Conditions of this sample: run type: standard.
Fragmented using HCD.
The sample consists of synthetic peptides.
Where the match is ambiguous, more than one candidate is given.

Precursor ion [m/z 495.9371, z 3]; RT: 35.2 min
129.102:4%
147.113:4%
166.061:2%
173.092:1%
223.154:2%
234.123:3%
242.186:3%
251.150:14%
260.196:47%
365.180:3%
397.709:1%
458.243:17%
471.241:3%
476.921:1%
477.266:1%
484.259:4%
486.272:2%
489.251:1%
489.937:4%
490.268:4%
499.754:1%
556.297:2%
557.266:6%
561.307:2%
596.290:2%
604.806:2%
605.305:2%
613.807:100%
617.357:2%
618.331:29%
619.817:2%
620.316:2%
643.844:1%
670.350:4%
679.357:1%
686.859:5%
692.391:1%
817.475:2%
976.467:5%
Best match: LHNC[Carbamidomethyl]RIFGLDIK
Assignment confidence: secure
Modifications: carbamidomethylation on C4; Elemental formula: C66H108N20O17S; Mass error: -1.8 ppm; Bond coverage: 9 of 11; Order taken from the database: C4-I6
Matched peaks:
  147.113 y1
  260.196 y2
  692.391 y6
  561.307 y9^2
  618.331 y10^2
  686.859 y11^2
  458.243 y11^3
  251.150 b2
  397.709 b6^2
  471.241 b7^2
  499.754 b8^2
  556.297 b9^2
  613.807 b10^2
  670.350 b11^2
  129.102 y1-H2O
  242.186 y2-H2O
  604.806 b10-H2O^2
  223.154 a2
  489.937 precursor-H2O^3
  490.268 precursor-H2O^3 M+1
  605.305 b10-H2O^2 M+1